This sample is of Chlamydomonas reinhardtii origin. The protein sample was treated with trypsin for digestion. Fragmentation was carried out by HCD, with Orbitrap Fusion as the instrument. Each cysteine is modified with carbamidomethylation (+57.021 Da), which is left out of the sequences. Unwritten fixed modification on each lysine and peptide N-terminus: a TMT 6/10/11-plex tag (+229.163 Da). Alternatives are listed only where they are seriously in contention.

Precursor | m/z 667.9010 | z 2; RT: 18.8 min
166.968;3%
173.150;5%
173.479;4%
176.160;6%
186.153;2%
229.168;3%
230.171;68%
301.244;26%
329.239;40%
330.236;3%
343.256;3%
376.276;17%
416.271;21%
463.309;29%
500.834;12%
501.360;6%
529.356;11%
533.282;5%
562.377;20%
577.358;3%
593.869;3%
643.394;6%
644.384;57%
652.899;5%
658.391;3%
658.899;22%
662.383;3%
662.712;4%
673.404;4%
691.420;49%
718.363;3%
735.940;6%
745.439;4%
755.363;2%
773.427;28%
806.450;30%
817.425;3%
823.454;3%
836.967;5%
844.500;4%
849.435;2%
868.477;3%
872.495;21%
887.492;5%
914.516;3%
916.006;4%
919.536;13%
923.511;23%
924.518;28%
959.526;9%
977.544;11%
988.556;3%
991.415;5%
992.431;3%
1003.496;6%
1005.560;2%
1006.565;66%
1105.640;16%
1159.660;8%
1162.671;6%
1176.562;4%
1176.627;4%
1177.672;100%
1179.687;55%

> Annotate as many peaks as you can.
230.171,tag ion
301.244,a1
329.239,b1
376.276,y1
416.271,b2
463.309,y2
501.360,a3
529.356,b3
562.377,y3
644.384,b4
658.899,precursor-H2O(2+)
673.404,y4-H2O
691.420,y4
773.427,b5
806.450,y5
844.500,a6
872.495,b6
919.536,y6
959.526,b7
988.556,y7-H2O
1006.565,y7

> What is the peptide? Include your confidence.
VSIN(deam)EVSK
How sure: 0.99

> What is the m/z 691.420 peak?
m/z 691.420 is assigned as y4, that is, the last 4 residues (EVSK), charge 1+.

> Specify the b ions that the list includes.
b1, b2, b3, b4, b5, b6 and b7.

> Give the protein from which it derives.
Uncharacterized protein (CHLRE_07g321400v5, A0A2K3DJ22), residues 1460 to 1467.

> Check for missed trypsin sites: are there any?
No site was missed.